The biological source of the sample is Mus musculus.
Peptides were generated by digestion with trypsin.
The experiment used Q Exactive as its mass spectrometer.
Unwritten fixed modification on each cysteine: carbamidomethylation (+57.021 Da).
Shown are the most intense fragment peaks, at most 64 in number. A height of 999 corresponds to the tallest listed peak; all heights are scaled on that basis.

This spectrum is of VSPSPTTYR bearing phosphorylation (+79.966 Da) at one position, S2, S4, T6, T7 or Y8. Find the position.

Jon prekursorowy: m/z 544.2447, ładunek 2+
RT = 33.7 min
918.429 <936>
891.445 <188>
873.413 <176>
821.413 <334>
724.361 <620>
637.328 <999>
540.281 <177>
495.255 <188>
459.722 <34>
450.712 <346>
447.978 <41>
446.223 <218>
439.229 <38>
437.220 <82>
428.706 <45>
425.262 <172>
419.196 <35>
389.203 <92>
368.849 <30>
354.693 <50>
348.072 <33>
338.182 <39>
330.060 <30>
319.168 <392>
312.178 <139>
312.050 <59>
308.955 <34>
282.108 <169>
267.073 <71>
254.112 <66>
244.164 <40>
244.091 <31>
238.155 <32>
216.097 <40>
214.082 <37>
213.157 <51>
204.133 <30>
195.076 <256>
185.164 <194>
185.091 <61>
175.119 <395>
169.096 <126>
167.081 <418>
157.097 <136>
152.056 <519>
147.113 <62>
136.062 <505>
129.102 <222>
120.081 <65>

On the basis of b2 at 267.073, y6 at 724.361 and y7 at 821.413, the site that fits is S2, not S4. Agreement with y5++ at 319.168, y5 at 637.328 and y6 at 724.361 is found for S2 but not for T6. The signal assigned to y5++ at 319.168, y5 at 637.328 and y6 at 724.361 is compatible with S2 and not with T7. Position of the modification: S2. Written out: VS(ph)PSPTTYR.

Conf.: very strong
Fragment annotation:
ion	m/z
y5	637.328
y6	724.361
y1	175.119
y5++	319.168
y7	821.413
parent-H3PO4++	495.255
y4	540.281
b2-H3PO4	169.096
b2	267.073
y2	338.182
y3	439.229